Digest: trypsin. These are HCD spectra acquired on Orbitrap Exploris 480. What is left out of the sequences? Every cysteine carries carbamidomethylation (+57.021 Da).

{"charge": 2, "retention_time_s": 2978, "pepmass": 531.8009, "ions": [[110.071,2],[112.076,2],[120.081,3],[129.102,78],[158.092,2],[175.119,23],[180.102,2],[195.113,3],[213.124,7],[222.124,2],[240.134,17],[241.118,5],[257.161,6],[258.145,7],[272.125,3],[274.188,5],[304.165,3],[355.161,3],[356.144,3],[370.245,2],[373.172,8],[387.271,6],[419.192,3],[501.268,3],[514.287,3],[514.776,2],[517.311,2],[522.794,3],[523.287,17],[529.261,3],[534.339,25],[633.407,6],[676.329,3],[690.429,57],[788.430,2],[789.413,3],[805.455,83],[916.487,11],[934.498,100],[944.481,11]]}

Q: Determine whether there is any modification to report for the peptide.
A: No, there is none to report.

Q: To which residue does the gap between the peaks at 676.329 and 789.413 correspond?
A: That is a gap of 113.084, so it matches leucine or isoleucine (L/I) (residue mass 113.084).

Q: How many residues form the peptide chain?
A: It has 9 residues.

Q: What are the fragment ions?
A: 175.119 -> y1 +R, 274.188 -> y2 +V, 387.271 -> y3 +I, 534.339 -> y4 +F, 633.407 -> y5 +V, 690.429 -> y6 +G, 805.455 -> y7 +D, 934.498 -> y8 +E, 258.145 -> b2 +KE, 373.172 -> b3 +D, 529.261 -> b5 +GV, 676.329 -> b6 +F, 789.413 -> b7 +I, 158.092 -> y1-NH3, 257.161 -> y2-NH3, 370.245 -> y3-NH3, 517.311 -> y4-NH3, 788.430 -> y7-NH3, 916.487 -> y8-H2O, 240.134 -> b2-H2O, 241.118 -> b2-NH3, 355.161 -> b3-H2O, 356.144 -> b3-NH3, 501.268 -> a5, 522.794 -> prec-H2O(2+), 523.287 -> prec-NH3(2+), 272.125 -> int. DGV, 304.165 -> int. GVF, 419.192 -> int. DGVF, 120.081 -> imm. F

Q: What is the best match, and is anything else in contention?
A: KEDGVFIVR - almost certain, 99%

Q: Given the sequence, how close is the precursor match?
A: The theoretical value, m/z 531.8007, yields a relative error of +0.3 ppm.

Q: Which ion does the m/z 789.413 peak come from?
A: You are looking at b7 at m/z 789.413, which corresponds to the first 7 residues (KEDGVFI), charge 1+.